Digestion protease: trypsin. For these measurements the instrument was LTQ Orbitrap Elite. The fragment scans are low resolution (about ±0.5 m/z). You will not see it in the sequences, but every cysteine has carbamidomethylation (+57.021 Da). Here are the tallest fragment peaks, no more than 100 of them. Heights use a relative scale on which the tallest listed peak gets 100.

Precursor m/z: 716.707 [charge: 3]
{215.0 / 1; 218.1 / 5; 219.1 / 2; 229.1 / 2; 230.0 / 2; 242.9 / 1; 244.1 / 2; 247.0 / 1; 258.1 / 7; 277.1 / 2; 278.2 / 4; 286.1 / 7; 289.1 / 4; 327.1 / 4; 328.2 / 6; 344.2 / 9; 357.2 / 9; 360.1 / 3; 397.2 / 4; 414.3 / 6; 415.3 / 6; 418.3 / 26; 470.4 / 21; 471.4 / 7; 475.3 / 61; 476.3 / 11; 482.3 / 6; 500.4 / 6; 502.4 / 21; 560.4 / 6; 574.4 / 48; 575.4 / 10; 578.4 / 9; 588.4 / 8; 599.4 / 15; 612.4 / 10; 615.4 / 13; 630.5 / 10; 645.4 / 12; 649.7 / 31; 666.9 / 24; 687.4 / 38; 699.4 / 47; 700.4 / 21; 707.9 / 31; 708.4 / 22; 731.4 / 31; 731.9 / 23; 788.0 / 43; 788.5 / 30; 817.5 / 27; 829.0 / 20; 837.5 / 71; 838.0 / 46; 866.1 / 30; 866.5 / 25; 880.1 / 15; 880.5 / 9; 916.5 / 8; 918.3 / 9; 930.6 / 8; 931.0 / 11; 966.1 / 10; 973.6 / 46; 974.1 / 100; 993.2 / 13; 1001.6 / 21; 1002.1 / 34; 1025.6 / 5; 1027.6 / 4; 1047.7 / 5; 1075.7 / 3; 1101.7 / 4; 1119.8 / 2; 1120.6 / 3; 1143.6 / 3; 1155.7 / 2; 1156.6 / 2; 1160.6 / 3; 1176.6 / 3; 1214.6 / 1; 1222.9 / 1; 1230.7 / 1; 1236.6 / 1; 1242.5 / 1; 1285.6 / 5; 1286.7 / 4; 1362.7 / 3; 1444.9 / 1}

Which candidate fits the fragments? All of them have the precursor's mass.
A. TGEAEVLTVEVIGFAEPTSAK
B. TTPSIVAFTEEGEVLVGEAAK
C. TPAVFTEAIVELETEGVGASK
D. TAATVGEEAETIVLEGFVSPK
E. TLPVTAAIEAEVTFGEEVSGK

B, namely TTPSIVAFTEEGEVLVGEAAK. Matches (b and y ions) = 5 for A, 18 for B, 4 for C, 3 for D and 1 for E.

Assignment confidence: 99%
Fragment assignments: 218.1: y_2+ | 289.1: y_3+ | 418.3: y_4+ | 475.3: y_5+ | 574.4: y_6+ | 687.4: y_7+ | 344.2: y_7++ | 1101.7: y_11+ | 1230.7: y_12+ | 973.6: y_19++ | 500.4: b_5+ | 599.4: b_6+ | 817.5: b_8+ | 1176.6: b_11+ | 1362.7: b_13+ | 731.4: b_14++ | 788.0: b_15++ | 837.5: b_16++ | 866.1: b_17++ | 930.6: b_18++ | 966.1: b_19++ | 1001.6: b_20++ | 482.3: b_5-H2O+ | 476.3: y_5+ M+1 | 575.4: y_6+ M+1